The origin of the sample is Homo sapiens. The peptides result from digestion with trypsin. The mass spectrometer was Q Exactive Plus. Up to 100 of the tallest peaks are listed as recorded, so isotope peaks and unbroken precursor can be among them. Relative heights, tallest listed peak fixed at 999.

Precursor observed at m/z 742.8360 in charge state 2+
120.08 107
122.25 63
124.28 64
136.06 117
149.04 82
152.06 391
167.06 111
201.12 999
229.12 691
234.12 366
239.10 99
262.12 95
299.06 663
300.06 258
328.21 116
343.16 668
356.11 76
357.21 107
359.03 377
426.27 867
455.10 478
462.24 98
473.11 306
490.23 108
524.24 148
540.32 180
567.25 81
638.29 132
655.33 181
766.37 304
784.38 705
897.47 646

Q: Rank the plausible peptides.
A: DLNFLEDNPS(+79.97)LK
How sure: near certain, 99%

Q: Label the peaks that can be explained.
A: 120.08: immonium F; 201.12: a2; 229.12: b2; 234.12: int NF-CO; 262.12: int NF; 343.16: b3; 426.27: y4-H3PO4; 462.24: a4; 490.23: b4; 524.24: y4; 540.32: y5-H3PO4; 638.29: y5; 655.33: y6-H3PO4; 784.38: y7-H3PO4; 897.47: y8-H3PO4

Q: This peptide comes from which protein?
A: Serine/threonine-protein kinase SIK2 (SIK2, Q9H0K1), residues 525 to 536.

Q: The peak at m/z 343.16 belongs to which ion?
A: m/z 343.16 is due to b3, that is, the first 3 residues (DLN), charge 1+.

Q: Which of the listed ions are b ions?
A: b2, b3 and b4.